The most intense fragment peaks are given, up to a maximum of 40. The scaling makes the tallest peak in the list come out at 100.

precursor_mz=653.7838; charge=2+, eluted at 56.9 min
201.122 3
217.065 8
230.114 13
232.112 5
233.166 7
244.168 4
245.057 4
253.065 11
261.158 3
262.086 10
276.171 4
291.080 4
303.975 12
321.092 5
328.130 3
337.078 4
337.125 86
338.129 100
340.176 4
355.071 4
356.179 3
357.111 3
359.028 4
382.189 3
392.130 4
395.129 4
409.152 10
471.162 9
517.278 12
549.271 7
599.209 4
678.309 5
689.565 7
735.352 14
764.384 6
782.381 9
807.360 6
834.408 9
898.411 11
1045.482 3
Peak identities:
517.278: y4
735.352: y6 +AM[Oxidation]
898.411: y7 +Y
1045.482: y8 +F
262.086: b2 +M[Oxidation]N
409.152: b3 +F
245.057: b2-NH3
392.130: b3-NH3
Best match: M[Oxidation]NFYAM[Oxidation]PSWK (90%)
Calculated mass: 1305.5522 Da
Bond coverage: 4 of 9
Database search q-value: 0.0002
Source protein: Villin-1 (vil1, F1QVU3)
Protein's organism: Danio rerio
Observed mass: 1305.553 Da
Order not shown by the fragments: M1-N2, A5-M6, P7-K10

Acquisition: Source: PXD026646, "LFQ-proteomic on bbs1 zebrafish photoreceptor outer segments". The biological source of the sample is Danio rerio. Digested with trypsin. How were the spectra acquired? On Q Exactive HF, using HCD.